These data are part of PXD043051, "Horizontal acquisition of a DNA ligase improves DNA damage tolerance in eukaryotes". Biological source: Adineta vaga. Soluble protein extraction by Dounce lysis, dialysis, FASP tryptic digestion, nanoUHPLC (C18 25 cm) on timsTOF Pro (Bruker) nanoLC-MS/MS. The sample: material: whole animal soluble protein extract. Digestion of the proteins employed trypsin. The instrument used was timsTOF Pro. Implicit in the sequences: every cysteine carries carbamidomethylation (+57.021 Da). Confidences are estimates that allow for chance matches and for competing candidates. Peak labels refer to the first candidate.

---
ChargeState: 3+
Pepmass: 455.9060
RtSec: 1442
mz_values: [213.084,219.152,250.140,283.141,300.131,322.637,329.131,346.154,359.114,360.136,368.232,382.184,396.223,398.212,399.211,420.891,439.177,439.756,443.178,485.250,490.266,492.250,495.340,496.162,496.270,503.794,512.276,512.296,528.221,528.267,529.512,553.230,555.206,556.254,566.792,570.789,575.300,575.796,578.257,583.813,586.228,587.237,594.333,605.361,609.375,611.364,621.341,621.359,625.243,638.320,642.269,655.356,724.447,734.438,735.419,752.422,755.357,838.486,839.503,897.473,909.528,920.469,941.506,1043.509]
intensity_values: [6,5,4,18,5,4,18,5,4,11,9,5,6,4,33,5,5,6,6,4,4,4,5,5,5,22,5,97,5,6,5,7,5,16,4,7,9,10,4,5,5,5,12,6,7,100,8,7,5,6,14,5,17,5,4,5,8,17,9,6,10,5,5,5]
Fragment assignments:
ion	m/z
y3 +SHR	399.211
y4 +I	512.296
y5 +V	611.364
y6 +I	724.447
y7 +N	838.486
y8 +A	909.528
y9(2+) +P	503.794
y10(2+) +C	583.813
b3 +AQC	360.136
b5 +PA	528.221
b6 +N	642.269
b7 +I	755.357
y3-NH3	382.184
y5-NH3	594.333
y10-NH3(2+)	575.300
b4-H2O	439.177
b6-NH3	625.243
int. PAN	283.141
int. CPA	329.131
int. PANI	396.223
y10-NH3(2+) 13C	575.796
Call: AQCPANIVISHR
Confidence: 99%
Mods: only the fixed ones
Molecular formula: C57H96N20O17S
Calculated monoisotopic mass: 1364.6983 Da
Precursor error: -1.6 ppm
Explained intensity: 63%
Backbone bonds with an ion: 8 of 11
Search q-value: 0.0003